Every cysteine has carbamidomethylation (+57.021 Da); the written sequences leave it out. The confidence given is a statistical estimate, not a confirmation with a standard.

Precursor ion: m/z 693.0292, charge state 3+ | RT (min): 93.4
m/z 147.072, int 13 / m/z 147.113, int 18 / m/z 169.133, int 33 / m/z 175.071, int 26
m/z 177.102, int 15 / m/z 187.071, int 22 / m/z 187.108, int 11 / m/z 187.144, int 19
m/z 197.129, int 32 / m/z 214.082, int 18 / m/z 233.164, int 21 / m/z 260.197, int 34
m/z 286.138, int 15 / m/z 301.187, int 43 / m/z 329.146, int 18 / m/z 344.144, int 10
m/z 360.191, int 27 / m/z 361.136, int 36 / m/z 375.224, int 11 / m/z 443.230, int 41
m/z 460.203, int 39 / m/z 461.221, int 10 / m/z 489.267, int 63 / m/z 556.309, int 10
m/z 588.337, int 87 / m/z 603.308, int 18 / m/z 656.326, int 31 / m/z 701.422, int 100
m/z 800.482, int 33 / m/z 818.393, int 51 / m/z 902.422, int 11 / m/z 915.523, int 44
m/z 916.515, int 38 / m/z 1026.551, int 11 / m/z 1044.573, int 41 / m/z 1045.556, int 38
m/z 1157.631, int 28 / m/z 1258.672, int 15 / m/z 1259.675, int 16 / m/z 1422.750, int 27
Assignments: 147.113 = y1 +K, 260.197 = y2 +I, 375.224 = y3 +D, 489.267 = y4 +N, 588.337 = y5 +V, 701.422 = y6 +L, 800.482 = y7 +V, 915.523 = y8 +D, 1157.631 = y10 +LE, 1258.672 = y11 +T, 175.071 = b2 +SS, 361.136 = b4 +GE, 460.203 = b5 +V, 656.326 = b7 +PV, 1026.551 = y9-H2O, 214.082 = b3-H2O, 902.422 = b9-H2O, 169.133 = int VP-CO, 187.071 = int GE, 197.129 = int VP, 286.138 = int GEV, 329.146 = int VND, 344.144 = int EDV, 360.191 = int PVY, 1259.675 = y11 13C
Suggested sequence: SSGEVPVYTLEDVLVNDIK - very high, 99%
Formula: C92H149N21O33
Calculated mass: 2076.0627 Da
Mass error: +1.5 ppm
Share of listed intensity explained: 66%
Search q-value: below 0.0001
From protein: 5-hydroxyisourate hydrolase (SMACR_04493, A0A8S9A055)
Protein positions: 68-86
Taxon: Sordaria macrospora
Residues the ladder does not order: G3-E4, P6-V7, L10-E11

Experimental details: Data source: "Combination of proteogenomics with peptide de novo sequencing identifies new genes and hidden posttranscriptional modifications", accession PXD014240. The sample originates from Sordaria macrospora. Conditions of this sample: strain: R19027 (wild type); genotype: wild type; genome: PRJNA391581; material: mycelium; time: 7 days; medium: BMM liquid medium; method: trypsin digestion, pH 8. The enzyme used for digestion was trypsin.